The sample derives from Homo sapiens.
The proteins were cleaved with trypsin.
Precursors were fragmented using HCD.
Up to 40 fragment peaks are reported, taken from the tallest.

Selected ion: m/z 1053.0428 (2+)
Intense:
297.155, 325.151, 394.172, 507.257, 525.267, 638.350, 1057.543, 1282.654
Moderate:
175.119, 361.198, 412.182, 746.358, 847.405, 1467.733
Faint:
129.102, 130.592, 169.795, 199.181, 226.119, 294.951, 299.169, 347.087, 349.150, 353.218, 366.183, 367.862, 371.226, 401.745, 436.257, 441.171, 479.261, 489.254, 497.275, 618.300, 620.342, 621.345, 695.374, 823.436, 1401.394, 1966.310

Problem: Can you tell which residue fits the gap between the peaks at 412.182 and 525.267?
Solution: With a residue mass of 113.084, leucine or isoleucine (L/I) matches the gap of 113.085.

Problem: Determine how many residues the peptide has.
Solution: Residues: 19.

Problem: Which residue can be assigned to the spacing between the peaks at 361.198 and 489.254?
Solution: A gap of 128.056 fits glutamine (Q), residue mass 128.059.

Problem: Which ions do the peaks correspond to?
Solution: 175.119: y1 +R, 361.198: y2 +W, 489.254: y3 +Q, 618.300: y4 +E, 746.358: y5 +Q, 847.405: y6 +T, 1057.543: y8 +PL, 1282.654: y10 +PQ, 1467.733: y12 +GQ, 325.151: b4, 412.182: b5 +S, 525.267: b6 +L, 638.350: b7 +L, 695.374: b8 +G, 823.436: b9 +Q, 394.172: b5-H2O, 507.257: b6-H2O, 620.342: b7-H2O, 297.155: a4, 497.275: a6, 226.119: int QP, 299.169: int LGQ, 371.226: int SLLG, 436.257: int PQPL

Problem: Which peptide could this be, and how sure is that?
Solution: (-17.03)-QGGVSLLGQPQPLTQEQWR
Assignment confidence: 99%

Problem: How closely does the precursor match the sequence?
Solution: We calculate m/z 1053.0424, so the error is +0.4 ppm.

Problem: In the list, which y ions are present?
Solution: y1, y2, y3, y4, y5, y6, y8, y10 and y12.